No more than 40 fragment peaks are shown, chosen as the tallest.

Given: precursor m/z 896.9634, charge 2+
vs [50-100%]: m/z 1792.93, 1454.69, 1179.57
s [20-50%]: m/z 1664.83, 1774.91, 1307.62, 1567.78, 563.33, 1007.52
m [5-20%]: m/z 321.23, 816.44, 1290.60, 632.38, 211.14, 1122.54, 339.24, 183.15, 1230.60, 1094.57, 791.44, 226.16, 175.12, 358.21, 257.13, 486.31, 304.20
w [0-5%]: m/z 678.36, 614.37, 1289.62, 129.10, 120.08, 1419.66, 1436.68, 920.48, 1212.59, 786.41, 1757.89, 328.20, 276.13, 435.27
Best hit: KPLFQGDSEIDQLFR
Estimated confidence: 99%
Other candidates: none in contention
Modified residues: none; Share of listed intensity explained: 84%; Cleavages seen: 13 of 14; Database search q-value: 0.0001; Residues the ladder does not order: L13-F14
Fragment annotation:
175.12 → y(1)
435.27 → y(3)
563.33 → y(4)
678.36 → y(5)
791.44 → y(6)
920.48 → y(7)
1007.52 → y(8)
1122.54 → y(9)
1179.57 → y(10)
1307.62 → y(11)
1454.69 → y(12)
1567.78 → y(13)
1664.83 → y(14)
226.16 → b(2)
339.24 → b(3)
486.31 → b(4)
614.37 → b(5)
786.41 → b(7)
1230.60 → b(11)
1289.62 → y(11)-H2O
1290.60 → y(11)-NH3
1436.68 → y(12)-H2O
321.23 → b(3)-H2O
1212.59 → b(11)-H2O
1792.93 → precursor
183.15 → int. PL-CO
211.14 → int. PL
276.13 → int. FQ
358.21 → int. PLF
120.08 → imm(F)

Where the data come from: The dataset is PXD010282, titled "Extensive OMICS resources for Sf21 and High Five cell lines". Organisms in this study: Spodoptera frugiperda and Trichoplusia ni. Sample details: strain: High Five; material: cells; extract: tryptic peptides, high pH reversed-phase prefractionated; method: MaxQuant Andromeda peak list, HCD FTMS. Protein cleavage by trypsin. The software merged each recognised isotope cluster into one peak at charge 1.